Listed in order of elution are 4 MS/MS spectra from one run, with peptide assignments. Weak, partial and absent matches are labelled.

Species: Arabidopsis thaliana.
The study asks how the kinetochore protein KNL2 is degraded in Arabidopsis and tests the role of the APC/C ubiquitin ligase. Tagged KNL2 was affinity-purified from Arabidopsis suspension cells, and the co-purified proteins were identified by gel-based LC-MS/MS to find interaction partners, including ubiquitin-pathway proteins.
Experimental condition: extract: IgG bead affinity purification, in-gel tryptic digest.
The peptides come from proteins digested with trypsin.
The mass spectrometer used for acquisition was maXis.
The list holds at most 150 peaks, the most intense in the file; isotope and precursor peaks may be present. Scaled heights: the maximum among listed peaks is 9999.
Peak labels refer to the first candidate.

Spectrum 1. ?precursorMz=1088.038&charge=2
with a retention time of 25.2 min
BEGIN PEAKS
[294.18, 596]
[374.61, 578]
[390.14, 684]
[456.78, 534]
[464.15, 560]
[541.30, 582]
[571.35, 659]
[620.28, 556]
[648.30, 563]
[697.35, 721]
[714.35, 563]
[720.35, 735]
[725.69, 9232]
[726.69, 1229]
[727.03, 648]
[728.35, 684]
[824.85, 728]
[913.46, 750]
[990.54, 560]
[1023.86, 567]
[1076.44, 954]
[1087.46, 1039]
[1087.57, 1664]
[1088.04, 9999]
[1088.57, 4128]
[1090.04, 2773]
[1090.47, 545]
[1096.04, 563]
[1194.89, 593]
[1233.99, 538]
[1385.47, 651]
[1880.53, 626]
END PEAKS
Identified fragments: none made
Best match: no confident match

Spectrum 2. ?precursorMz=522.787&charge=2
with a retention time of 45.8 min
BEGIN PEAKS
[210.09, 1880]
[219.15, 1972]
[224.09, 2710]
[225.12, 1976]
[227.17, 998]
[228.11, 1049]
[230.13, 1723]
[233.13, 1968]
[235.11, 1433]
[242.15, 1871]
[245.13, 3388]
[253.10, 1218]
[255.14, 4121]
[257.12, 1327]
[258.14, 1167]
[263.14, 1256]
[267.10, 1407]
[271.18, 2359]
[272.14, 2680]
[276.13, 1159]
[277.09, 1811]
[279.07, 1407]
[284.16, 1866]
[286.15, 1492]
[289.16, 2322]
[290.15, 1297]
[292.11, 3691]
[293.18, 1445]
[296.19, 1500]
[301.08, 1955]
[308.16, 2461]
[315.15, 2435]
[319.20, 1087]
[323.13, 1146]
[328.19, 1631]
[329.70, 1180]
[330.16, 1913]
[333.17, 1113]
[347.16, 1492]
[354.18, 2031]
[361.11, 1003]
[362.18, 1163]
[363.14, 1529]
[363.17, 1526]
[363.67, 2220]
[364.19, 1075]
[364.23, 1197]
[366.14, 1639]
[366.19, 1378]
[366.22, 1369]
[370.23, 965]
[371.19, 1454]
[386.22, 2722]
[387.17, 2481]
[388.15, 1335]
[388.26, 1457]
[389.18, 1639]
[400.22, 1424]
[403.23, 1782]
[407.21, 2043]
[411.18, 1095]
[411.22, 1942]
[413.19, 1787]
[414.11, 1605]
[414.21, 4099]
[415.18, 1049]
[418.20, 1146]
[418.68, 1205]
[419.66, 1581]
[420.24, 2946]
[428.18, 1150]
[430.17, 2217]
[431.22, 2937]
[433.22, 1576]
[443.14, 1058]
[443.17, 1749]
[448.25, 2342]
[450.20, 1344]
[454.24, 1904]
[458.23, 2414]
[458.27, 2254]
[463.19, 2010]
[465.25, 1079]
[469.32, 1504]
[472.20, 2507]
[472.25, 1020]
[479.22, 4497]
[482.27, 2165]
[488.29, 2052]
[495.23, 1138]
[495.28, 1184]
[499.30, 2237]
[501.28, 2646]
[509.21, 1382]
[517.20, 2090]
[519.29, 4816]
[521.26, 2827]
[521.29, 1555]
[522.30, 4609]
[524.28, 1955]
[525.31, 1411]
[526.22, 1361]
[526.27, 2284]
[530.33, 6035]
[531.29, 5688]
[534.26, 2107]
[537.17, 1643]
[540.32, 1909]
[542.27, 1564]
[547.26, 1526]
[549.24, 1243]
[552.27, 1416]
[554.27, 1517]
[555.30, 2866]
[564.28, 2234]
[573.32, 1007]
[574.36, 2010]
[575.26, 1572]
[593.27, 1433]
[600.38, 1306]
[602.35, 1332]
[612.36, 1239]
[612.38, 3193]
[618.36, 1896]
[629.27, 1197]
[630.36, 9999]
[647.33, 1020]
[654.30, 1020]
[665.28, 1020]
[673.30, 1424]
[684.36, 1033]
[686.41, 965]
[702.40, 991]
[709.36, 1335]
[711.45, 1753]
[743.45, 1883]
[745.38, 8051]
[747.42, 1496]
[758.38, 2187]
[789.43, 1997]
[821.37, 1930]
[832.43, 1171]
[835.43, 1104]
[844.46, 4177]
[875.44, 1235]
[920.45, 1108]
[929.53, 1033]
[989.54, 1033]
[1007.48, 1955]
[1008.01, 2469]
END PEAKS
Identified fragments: 289.16 y2 +NR, 418.20 y3 +E, 531.29 y4 +L, 630.36 y5 +V, 745.38 y6 +D, 844.46 y7 +V, 272.14 y2-NH3, 364.19 y6-H2O^2, 414.21 y7-NH3^2
Best match: SLVDVLENR (90%)

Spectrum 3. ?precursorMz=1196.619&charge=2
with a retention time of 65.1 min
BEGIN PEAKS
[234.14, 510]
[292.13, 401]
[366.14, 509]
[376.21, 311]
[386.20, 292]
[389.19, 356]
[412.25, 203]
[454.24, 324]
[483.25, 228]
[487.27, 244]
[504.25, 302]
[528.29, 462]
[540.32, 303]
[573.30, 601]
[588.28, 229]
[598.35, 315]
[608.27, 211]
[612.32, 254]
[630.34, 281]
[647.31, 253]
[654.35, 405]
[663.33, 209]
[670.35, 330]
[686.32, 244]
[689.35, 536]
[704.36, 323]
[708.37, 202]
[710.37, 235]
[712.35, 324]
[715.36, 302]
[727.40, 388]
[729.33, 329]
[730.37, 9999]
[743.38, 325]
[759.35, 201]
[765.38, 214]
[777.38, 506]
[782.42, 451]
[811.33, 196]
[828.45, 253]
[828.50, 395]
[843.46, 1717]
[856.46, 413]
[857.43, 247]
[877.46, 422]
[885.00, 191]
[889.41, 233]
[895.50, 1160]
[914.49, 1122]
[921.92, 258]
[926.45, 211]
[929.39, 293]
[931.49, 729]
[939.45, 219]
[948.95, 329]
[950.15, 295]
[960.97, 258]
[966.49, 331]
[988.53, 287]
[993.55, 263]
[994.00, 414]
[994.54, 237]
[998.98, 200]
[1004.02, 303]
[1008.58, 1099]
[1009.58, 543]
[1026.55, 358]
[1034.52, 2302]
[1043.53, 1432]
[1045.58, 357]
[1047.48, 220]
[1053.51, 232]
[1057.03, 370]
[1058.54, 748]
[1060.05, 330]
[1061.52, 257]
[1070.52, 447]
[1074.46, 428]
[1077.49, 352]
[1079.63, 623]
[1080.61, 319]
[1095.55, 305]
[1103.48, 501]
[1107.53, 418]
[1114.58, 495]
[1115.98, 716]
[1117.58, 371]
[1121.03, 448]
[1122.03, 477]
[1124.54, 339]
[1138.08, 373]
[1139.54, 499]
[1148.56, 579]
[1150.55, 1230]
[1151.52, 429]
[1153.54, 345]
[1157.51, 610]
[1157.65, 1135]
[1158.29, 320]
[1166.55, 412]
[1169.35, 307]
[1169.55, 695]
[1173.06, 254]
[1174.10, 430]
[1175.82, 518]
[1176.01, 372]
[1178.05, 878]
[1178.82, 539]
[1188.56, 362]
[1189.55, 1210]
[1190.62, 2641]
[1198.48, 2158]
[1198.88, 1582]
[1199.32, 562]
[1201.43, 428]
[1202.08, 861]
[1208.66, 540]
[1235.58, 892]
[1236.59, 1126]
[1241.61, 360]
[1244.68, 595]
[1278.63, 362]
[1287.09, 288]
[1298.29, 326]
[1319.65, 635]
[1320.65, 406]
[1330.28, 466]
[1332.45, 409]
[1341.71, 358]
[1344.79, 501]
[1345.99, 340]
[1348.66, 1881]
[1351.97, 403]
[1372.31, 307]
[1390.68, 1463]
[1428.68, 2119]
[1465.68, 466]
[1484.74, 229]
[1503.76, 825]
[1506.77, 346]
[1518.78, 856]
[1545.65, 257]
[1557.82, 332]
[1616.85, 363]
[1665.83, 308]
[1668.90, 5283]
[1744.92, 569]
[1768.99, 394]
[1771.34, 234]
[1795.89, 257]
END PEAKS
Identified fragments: 234.14 y2 +SK, 1034.52 y9, 1148.56 y10 +N, 1235.58 y11 +S, 1518.78 y14 +GII, 1665.83 y15 +F, 1004.02 y18^2 +VIE, 598.35 b6, 727.40 b7 +E, 931.49 b9 +FG, 1157.65 b11 +II, 1244.68 b12 +S, 710.37 b7-NH3, 856.46 b8-H2O, 1026.55 b10-H2O, 1341.71 b13-NH3, 1236.59 y11 isotope
Best match: NAISVIEFGIISNPNM(ox)DTIISK (90%)

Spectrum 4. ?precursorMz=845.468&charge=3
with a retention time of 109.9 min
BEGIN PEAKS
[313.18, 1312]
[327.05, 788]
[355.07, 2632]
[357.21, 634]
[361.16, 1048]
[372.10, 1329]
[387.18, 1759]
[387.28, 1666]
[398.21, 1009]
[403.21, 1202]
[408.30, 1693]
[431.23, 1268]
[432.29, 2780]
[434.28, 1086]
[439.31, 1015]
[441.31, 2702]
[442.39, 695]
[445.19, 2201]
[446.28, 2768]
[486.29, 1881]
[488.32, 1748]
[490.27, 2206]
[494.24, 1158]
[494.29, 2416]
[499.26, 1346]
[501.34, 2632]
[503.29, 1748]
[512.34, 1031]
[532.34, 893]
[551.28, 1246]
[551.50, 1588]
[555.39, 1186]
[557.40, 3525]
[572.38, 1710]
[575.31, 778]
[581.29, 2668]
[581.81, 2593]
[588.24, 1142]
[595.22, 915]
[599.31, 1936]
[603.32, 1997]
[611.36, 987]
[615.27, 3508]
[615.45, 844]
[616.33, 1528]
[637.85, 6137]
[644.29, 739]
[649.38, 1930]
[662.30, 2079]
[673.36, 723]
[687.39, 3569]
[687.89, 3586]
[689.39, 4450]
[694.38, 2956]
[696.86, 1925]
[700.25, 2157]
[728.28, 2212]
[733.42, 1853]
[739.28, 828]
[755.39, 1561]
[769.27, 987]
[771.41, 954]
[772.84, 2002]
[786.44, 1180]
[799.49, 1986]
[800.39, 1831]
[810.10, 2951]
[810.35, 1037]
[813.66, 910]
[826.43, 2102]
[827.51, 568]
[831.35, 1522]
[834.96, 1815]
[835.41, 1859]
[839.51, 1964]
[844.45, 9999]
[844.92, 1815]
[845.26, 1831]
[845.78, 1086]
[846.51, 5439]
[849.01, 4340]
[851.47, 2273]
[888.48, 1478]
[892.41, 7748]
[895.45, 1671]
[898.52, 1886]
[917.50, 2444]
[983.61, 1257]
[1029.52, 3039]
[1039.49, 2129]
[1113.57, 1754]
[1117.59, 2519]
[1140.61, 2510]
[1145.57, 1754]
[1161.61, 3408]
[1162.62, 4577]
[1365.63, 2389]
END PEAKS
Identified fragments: 503.29 y4, 689.39 y6 +VS, 917.50 y8 +DI, 687.39 y12^2, 786.44 b7, 1161.61 b10 +IFD, 687.89 y12^2 isotope, 1162.62 b10 isotope
Best match: YPLEVLAIFDIVLMDIVSTINR (60%)